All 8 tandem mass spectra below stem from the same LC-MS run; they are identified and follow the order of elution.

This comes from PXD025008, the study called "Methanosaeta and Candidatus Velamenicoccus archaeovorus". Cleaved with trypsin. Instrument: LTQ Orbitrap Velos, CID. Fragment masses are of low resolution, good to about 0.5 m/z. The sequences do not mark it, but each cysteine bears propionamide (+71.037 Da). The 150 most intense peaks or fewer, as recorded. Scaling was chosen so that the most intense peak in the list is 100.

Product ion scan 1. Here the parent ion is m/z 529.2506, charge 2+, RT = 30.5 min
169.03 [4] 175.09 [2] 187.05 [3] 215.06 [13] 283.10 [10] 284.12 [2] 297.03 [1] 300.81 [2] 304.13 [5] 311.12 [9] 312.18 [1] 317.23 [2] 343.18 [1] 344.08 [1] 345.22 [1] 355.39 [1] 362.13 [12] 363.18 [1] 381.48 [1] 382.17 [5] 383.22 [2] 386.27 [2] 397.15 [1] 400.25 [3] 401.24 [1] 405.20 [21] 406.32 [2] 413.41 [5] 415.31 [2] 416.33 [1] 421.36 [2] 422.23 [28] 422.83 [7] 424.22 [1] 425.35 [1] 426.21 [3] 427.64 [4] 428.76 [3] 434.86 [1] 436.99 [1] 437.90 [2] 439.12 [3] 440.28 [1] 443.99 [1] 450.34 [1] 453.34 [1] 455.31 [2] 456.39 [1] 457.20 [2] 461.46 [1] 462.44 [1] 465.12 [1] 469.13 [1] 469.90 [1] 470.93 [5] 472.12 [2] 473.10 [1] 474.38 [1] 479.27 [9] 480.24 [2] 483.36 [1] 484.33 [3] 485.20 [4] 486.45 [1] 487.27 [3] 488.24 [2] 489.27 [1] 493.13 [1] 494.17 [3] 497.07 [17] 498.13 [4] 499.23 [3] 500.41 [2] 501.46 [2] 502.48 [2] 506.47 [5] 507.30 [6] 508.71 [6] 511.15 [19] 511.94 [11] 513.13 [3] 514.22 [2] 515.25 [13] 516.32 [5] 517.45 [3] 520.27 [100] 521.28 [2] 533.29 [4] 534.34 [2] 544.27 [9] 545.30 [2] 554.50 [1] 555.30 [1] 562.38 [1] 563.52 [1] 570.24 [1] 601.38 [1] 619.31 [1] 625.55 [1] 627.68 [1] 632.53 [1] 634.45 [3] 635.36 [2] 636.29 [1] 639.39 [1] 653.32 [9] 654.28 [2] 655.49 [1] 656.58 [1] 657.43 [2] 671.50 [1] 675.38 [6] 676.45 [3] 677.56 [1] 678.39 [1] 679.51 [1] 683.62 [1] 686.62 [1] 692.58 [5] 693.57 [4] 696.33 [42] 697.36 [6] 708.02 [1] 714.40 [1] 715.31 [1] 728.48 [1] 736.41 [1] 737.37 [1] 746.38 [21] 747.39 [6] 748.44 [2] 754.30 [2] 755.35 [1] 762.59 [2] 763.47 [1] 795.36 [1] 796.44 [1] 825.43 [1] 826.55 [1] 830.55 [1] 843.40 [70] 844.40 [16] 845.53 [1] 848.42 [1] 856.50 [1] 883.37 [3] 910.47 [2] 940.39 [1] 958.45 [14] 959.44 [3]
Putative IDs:
1. VDFYQTER, probability 99%
Chemical formula: C47H68N12O16
Mass error: -0.9 ppm
Share of listed intensity explained: 52%
Bond coverage: 7 of 7
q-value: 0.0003
Order not shown by the fragments: none
Peak assignments: prec-H2O 2+ at 520.27; y6 at 843.40; y5 at 696.33; y6 2+ at 422.23; y3 at 405.20; y6 13C at 844.40; y7 at 958.45; b2 at 215.06; y4-H2O at 515.25; b3 at 362.13; b5 at 653.32; y5 13C at 697.36; b4-H2O at 507.30; y2 at 304.13; y4 at 533.29; b7 at 883.37; a2 at 187.05; y7 13C at 959.44; y1 at 175.09; b5 13C at 654.28; y4 13C at 534.34; y3 13C at 406.32; b3 13C at 363.18

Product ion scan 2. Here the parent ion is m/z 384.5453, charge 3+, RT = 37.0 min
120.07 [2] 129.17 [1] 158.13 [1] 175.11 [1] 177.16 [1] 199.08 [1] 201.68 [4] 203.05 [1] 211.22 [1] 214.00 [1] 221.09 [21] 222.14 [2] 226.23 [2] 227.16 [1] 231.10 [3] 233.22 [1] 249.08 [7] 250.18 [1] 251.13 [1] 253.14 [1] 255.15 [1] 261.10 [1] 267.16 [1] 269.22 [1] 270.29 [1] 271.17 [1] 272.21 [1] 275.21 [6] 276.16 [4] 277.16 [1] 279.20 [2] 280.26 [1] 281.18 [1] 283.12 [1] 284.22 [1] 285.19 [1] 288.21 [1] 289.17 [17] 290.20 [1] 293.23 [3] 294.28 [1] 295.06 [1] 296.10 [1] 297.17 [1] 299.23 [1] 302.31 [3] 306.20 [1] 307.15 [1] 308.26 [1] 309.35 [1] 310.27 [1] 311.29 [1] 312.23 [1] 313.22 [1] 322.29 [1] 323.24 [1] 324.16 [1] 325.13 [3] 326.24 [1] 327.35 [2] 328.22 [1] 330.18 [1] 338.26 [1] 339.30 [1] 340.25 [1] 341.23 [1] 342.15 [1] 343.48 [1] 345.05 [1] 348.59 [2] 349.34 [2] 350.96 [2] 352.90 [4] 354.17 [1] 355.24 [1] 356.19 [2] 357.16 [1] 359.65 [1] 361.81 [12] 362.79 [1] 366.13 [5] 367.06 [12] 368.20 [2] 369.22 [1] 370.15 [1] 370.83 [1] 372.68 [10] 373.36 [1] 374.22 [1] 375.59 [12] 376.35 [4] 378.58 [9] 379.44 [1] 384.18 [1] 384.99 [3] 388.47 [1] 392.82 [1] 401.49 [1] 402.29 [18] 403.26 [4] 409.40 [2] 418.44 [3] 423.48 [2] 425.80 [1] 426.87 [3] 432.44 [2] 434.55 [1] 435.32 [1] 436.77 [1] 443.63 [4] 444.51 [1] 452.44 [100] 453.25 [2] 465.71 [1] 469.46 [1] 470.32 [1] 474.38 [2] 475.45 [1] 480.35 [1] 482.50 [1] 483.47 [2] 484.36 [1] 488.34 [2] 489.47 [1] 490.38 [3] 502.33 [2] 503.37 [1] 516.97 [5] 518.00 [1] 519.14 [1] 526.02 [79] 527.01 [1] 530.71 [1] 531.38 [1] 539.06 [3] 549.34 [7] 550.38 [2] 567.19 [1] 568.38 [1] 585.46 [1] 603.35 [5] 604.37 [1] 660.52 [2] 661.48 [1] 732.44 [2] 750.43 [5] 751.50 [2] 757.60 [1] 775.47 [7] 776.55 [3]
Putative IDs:
1. TFKPEFLNR, probability 99%
Chemical formula: C54H82N14O14
Mass error: +0.5 ppm
Share of listed intensity explained: 64%
Bond coverage: 6 of 8
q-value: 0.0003
Order not shown by the fragments: P4-E5, N8-R9
Peak assignments: y7 2+ at 452.44; y8 2+ at 526.02; a2 at 221.09; y3 at 402.29; y2 at 289.17; b6-H2O 2+ or b6-NH3 2+ at 367.06; b6 2+ at 375.59; prec-H2O 3+ at 378.58; y4 at 549.34; b2 at 249.08; y6 at 775.47; y4 2+ at 275.21; b6 at 750.43; b5 at 603.35; y3 2+ at 201.68; y3 13C at 403.26; y6 13C at 776.55; b2-H2O at 231.10; b7 2+ at 432.44; y4 13C at 550.38; b6 13C at 751.50; b5 13C at 604.37

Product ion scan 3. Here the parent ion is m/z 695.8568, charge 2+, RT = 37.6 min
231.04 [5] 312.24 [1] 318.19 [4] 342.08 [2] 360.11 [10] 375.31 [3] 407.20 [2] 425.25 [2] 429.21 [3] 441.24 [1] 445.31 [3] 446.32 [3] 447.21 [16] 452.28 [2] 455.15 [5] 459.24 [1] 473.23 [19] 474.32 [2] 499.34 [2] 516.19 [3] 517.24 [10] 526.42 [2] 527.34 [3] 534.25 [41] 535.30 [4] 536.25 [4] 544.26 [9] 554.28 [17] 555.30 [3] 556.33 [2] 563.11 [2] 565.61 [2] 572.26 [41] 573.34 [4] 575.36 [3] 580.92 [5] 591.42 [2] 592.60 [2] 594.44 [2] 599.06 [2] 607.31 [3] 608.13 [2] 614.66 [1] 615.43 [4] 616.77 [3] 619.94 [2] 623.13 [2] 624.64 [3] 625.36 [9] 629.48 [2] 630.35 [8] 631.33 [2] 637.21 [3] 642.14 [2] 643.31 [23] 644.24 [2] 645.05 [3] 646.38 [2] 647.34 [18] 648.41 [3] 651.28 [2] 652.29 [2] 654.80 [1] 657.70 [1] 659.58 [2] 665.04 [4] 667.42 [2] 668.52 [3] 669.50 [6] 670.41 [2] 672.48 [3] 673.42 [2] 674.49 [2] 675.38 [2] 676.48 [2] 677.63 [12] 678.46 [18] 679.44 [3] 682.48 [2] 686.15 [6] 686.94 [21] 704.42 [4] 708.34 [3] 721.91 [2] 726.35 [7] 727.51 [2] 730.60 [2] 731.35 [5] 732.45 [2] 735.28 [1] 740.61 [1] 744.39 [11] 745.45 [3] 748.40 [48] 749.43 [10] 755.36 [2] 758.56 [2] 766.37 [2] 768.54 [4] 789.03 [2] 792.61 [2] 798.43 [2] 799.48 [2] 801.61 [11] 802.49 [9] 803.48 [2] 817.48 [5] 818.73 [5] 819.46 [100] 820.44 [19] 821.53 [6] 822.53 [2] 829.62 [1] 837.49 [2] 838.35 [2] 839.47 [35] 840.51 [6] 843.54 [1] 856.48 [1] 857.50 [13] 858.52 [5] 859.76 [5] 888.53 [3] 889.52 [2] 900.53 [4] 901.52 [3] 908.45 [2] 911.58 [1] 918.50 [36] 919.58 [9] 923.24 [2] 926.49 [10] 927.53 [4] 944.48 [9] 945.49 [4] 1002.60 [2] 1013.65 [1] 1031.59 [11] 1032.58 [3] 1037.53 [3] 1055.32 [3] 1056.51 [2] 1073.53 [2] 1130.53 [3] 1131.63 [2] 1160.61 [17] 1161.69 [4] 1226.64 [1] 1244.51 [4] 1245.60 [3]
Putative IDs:
1. TEELVATISEGNK, probability 99%
Chemical formula: C58H99N15O24
Mass error: +0.2 ppm
Share of listed intensity explained: 71%
Bond coverage: 11 of 12
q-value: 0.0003
Order not shown by the fragments: T1-E2
Peak assignments: y8 at 819.46; y7 at 748.40; y5 at 534.25; b5 at 572.26; y9 at 918.50; b8-H2O at 839.47; b6 at 643.31; prec-H2O 2+ at 686.94; b4 at 473.23; y8 13C at 820.44; y6 at 647.34; b5-H2O at 554.28; y11 at 1160.61; y4 at 447.21; b8 at 857.50; y10 at 1031.59; b7 at 744.39; y7 13C at 749.43; b9-H2O at 926.49; b3 at 360.11; y5-NH3 at 517.24; a5 at 544.26; b9 at 944.48; b6-H2O at 625.36; y9 13C at 919.58; y6-NH3 at 630.35; b7-H2O at 726.35; b8-H2O 13C at 840.51; b2 at 231.04; y7-NH3 at 731.35; b4-H2O at 455.15; b8 13C at 858.52; y11 13C at 1161.69; b12 at 1244.51; y5 13C at 535.30; b9 13C at 945.49; y3 at 318.19; b5 13C at 573.34; b9-H2O 13C at 927.53; y9-H2O at 900.53; y10 13C at 1032.58; b7 13C at 745.45; a4 at 445.31; y6 13C at 648.41; y4-H2O at 429.21; b12 13C at 1245.60; b11 at 1130.53; b3-H2O at 342.08; b6 13C at 644.24; b11 13C at 1131.63; b7-H2O 13C at 727.51; y7-NH3 13C at 732.45; b4 13C at 474.32; y6-NH3 13C at 631.33

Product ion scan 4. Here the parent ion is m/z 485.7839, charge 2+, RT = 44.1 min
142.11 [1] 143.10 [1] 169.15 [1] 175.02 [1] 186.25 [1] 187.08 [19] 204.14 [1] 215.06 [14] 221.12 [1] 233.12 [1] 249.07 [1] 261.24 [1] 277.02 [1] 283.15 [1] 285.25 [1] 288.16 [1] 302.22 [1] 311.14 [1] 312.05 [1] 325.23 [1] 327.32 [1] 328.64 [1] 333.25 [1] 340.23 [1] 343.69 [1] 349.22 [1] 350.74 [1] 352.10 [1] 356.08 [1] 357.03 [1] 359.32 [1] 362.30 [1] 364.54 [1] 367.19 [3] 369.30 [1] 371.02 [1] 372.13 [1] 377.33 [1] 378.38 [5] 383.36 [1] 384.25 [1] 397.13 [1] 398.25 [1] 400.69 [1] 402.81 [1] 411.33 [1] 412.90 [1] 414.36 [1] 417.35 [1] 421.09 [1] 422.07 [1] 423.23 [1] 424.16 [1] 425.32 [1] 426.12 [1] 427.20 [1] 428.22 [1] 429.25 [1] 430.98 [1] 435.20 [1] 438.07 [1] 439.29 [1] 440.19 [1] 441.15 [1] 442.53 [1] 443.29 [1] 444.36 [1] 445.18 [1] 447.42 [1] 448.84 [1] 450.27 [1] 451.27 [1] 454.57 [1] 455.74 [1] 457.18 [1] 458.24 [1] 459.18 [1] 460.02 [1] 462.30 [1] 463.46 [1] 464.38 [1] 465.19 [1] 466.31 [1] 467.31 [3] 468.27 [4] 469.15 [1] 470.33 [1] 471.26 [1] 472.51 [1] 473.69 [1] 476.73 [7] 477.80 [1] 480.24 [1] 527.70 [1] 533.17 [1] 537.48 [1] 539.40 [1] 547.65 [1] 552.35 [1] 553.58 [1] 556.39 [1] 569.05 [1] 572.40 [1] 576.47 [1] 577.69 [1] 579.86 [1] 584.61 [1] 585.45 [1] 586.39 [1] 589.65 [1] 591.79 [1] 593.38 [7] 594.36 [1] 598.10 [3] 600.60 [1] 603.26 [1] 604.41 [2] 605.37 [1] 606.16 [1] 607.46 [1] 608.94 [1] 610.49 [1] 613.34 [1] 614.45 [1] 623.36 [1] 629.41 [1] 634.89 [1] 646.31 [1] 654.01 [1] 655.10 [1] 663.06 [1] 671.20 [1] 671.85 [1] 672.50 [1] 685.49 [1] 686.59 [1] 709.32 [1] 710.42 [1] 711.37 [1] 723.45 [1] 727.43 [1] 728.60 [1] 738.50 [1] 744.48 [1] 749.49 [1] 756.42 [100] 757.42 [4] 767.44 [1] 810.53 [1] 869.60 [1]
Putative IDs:
1. TIYILYGK, probability 99%
Chemical formula: C48H75N9O12
Mass error: -0.3 ppm
Share of listed intensity explained: 75%
Bond coverage: 3 of 7
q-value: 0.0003
Order not shown by the fragments: T1-I2, Y6-K8
Peak assignments: y6 at 756.42; a2 or y2-NH3 at 187.08; b2 at 215.06; y5 at 593.38; prec-H2O 2+ at 476.73; b3 at 378.38; y6 13C at 757.42; y3 at 367.19; b5 at 604.41; b5 13C at 605.37; y5 13C at 594.36

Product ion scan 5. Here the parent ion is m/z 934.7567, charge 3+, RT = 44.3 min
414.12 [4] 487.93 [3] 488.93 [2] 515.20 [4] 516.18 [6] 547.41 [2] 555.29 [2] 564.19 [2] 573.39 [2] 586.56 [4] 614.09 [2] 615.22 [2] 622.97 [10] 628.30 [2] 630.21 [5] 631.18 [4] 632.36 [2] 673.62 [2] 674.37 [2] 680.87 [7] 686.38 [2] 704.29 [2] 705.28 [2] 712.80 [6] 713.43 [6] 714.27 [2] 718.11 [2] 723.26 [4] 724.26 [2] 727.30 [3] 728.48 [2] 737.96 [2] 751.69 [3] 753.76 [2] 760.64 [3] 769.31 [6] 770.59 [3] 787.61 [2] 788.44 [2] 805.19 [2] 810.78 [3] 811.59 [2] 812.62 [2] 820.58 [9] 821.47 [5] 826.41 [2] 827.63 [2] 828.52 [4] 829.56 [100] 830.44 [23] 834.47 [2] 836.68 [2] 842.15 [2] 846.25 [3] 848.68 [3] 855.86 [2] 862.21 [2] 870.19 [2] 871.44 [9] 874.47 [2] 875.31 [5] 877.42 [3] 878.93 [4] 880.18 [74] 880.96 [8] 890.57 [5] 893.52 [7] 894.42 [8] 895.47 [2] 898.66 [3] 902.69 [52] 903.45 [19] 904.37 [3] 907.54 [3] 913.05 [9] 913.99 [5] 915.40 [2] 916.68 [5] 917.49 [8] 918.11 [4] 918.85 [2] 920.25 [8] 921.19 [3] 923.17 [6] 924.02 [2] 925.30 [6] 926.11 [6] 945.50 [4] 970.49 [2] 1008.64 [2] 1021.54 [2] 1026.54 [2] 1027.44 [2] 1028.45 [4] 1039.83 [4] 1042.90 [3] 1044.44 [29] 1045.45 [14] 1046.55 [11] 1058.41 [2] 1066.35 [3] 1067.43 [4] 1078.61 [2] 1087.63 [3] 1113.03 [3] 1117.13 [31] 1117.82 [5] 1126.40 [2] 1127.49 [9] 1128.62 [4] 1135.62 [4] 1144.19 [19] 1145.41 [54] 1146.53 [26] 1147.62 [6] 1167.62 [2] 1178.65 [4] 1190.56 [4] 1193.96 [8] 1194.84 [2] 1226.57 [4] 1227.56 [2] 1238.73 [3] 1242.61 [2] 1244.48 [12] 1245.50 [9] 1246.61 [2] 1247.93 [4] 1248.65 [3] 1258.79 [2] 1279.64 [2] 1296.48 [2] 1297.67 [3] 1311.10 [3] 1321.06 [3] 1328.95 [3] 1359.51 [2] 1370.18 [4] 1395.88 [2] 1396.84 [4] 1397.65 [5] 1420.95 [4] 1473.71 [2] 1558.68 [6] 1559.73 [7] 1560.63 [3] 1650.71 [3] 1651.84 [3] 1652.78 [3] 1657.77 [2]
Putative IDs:
1. DGDEVDSKVVTPSNDPTDGSSNYLYK, probability 99%
Chemical formula: C118H180N30O49
Mass error: -1.2 ppm
Share of listed intensity explained: 44%
Bond coverage: 10 of 25
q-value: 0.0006
Order not shown by the fragments: D1-E4, D6-S7, P12-S13, N14-D15, P16-G19, S20-K26
Peak assignments: y15 2+ at 829.56; y16 2+ at 880.18; b11 at 1145.41; b10 at 1044.44; b11 13C at 1146.53; y21 2+ at 1144.19; b10 13C at 1045.45; y11 at 1244.48; y11 2+ at 622.97; y15-H2O 2+ at 820.58; y11 13C at 1245.50; b11-H2O at 1127.49; y22 2+ at 1193.96; a9 at 917.49; b15 13C at 1559.73; b15 at 1558.68; b5 at 516.18; b11-H2O 13C at 1128.62; b9 at 945.50; b8 at 846.25; b7 at 718.11; y7 at 874.47; y15 at 1657.77; y13 at 1473.71

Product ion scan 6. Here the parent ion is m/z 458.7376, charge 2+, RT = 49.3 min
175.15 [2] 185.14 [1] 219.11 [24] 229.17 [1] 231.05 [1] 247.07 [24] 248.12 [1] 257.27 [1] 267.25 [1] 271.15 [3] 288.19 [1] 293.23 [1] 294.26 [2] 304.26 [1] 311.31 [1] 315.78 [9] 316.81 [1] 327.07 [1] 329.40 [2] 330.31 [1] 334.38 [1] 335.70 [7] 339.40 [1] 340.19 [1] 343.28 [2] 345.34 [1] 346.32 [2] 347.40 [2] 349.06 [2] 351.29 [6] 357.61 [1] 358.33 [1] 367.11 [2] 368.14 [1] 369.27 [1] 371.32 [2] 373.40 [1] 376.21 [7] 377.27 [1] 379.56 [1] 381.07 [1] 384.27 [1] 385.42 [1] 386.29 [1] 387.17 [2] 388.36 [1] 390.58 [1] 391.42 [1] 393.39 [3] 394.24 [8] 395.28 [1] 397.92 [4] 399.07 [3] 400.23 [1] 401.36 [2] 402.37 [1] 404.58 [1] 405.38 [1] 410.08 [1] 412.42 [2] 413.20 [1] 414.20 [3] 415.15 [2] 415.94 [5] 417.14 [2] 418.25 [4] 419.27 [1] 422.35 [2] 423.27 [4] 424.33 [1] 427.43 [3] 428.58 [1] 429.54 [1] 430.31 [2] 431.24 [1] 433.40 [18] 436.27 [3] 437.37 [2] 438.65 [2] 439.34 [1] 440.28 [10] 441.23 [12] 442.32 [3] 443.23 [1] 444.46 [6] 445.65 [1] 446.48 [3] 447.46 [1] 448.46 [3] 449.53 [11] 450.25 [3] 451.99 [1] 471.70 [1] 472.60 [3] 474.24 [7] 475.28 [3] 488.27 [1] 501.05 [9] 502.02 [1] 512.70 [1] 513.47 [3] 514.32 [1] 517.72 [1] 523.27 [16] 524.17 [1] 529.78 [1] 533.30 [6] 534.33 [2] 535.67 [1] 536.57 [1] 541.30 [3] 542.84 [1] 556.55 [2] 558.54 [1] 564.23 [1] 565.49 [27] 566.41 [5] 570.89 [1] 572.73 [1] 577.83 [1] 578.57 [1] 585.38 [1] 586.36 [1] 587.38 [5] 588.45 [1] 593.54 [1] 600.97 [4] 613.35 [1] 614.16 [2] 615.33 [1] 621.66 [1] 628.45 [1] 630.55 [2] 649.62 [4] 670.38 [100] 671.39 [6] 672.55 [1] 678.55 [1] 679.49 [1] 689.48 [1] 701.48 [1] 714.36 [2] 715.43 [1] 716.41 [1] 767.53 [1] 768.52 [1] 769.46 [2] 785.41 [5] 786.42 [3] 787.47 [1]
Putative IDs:
1. FVFFSNR, probability 90%
Chemical formula: C45H61N11O10
Mass error: +0.4 ppm
Share of listed intensity explained: 38%
Bond coverage: 5 of 6
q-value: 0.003
Order not shown by the fragments: S5-N6
Peak assignments: y5 at 670.38; a2 at 219.11; b2 at 247.07; y4 at 523.27; prec-H2O 2+ at 449.53; b3 at 394.24; y5 13C at 671.39; b4 at 541.30; y2-H2O at 271.15; y1 at 175.15; y6 at 769.46; y4 13C at 524.17; b3 13C at 395.28

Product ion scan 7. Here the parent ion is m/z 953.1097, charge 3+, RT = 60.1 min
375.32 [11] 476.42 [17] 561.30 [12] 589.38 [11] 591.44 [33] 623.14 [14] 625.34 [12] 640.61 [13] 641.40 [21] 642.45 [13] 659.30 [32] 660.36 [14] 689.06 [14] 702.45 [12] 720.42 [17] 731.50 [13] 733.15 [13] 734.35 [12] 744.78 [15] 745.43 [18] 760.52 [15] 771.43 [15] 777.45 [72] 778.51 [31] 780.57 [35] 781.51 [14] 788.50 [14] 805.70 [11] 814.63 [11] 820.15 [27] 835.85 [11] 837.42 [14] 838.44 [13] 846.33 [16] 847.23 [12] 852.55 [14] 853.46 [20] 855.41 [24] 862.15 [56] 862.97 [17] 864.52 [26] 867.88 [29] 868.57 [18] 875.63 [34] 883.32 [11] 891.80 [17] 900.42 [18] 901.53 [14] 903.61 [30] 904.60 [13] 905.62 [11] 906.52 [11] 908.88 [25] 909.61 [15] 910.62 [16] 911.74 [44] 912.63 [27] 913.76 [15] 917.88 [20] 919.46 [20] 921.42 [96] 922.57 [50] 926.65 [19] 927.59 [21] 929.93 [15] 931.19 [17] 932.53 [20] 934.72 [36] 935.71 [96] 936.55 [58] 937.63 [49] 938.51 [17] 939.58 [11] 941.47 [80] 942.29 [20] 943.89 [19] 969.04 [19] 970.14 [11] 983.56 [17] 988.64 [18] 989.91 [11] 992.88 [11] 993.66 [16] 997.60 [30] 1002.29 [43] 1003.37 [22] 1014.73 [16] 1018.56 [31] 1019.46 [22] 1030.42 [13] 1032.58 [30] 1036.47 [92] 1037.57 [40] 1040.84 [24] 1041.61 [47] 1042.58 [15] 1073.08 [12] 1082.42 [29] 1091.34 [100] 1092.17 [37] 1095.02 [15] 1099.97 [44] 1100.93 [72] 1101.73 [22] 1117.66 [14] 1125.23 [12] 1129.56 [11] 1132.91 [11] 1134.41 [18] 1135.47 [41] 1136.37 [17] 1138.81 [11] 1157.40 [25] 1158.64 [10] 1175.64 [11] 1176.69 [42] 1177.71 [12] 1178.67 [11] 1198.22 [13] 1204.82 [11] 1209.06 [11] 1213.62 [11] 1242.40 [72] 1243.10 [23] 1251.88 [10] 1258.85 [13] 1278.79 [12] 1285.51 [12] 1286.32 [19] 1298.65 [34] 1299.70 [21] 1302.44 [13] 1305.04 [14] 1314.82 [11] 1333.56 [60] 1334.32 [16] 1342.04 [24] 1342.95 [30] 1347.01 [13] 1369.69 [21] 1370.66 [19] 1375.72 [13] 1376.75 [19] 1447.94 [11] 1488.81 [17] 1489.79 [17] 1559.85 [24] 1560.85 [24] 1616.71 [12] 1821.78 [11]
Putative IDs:
1. EGEQTNPVVSGNYIAYVDGSGEDTSIR, probability 99%
Chemical formula: C120H185N33O48
Mass error: +0.8 ppm
Share of listed intensity explained: 35%
Bond coverage: 17 of 26
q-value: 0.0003
Order not shown by the fragments: E1-N6, P7-V8, V9-S10, G11-Y13
Peak assignments: y9 at 921.42; y10 at 1036.47; y7 at 777.45; b24 2+ at 1242.40; b16 2+ at 862.15; y9 13C at 922.57; y21 2+ at 1099.97; b17 2+ at 911.74; y19 2+ at 1002.29; y11 at 1135.47; y10 13C at 1037.57; b15 2+ at 780.57; y12 at 1298.65; y5 at 591.44; b6 at 659.30; y7 13C at 778.51; b19 2+ at 997.60; y8 at 864.52; y17 2+ at 908.88; b15 13C at 1560.85; b26 2+ at 1342.04; b15 at 1559.85; b8 at 855.41; y13 at 1369.69; y12 13C at 1299.70; b18 2+ at 969.04; y13 13C at 1370.66; y4 at 476.42; y11 13C at 1136.37; y6 at 720.42; b14 at 1488.81; b14 13C at 1489.79; b8-H2O at 837.42; b6 13C at 660.36; b13 at 1375.72; b25 2+ at 1285.51; y3 at 375.32

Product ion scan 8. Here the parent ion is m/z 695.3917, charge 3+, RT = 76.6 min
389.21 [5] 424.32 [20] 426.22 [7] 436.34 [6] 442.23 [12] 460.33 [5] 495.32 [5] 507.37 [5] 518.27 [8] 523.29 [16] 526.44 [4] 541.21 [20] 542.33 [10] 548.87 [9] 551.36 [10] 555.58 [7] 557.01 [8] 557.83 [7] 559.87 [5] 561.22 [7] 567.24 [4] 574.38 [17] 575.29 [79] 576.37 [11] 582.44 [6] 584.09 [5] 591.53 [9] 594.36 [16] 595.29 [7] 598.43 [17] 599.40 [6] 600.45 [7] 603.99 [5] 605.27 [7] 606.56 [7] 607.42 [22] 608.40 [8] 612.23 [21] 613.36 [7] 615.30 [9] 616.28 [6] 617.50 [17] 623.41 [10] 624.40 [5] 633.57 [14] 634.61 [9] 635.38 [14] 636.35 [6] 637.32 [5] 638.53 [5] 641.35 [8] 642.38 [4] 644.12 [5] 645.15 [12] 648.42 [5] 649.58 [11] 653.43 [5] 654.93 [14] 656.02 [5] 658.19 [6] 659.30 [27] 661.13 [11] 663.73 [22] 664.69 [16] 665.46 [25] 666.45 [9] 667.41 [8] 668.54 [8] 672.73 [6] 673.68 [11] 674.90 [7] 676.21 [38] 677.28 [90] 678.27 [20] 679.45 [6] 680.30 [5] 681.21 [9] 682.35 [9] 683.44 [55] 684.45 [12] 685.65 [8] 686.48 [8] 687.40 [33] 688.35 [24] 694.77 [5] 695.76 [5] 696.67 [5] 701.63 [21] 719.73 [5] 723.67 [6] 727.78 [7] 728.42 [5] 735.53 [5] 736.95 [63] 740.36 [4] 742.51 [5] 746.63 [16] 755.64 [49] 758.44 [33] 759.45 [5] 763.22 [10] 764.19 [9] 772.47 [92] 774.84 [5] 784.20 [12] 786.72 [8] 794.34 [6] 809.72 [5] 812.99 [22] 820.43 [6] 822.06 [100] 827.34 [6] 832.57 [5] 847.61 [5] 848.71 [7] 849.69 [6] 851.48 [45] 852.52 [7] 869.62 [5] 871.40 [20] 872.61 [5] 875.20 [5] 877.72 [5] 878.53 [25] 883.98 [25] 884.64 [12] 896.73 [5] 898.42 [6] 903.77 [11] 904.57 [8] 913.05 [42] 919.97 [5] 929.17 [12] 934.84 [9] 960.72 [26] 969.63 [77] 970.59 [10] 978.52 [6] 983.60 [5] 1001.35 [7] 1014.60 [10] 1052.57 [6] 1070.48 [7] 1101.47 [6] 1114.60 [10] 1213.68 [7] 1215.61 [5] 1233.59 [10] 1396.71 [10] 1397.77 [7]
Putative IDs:
1. TDTPFTPAIGIVIALNEALK, probability 90%
Chemical formula: C96H158N22O29
Mass error: -1.6 ppm
Share of listed intensity explained: 21%
Bond coverage: 11 of 19
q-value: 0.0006
Order not shown by the fragments: T1-D2, P4-G10, E17-A18
Peak assignments: b19 2+ at 969.63; b15 2+ at 755.64; b18 2+ at 913.05; y6 at 687.40; y7 at 758.44; b19-H2O 2+ at 960.72; y17 2+ at 883.98; b16 2+ at 812.99; b12 2+ at 607.42; y8 at 871.40; y5 at 574.38; b12-H2O 2+ at 598.43; y4-H2O at 442.23; b11 at 1114.60; y18 2+ at 934.84; b10 at 1001.35; b12 at 1213.68; y4 at 460.33; y7 13C at 759.45